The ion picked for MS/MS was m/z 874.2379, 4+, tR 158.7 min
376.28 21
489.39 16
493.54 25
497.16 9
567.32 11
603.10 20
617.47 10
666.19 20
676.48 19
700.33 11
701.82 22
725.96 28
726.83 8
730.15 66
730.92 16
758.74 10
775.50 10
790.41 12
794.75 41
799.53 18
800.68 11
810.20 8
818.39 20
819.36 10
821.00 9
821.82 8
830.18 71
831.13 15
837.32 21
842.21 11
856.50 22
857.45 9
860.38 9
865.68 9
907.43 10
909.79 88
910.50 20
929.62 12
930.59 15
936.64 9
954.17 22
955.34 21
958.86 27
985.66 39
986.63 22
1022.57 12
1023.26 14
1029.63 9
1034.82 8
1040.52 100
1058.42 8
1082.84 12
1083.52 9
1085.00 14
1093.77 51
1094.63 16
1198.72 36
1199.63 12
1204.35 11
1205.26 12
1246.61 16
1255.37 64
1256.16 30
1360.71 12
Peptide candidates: none found

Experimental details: The biological material was derived from Homo sapiens. Proteolysis: trypsin. The spectra come from Orbitrap Fusion Lumos, and fragmentation was by CID. Fragments were measured at unit resolution, so match them within 0.5 m/z.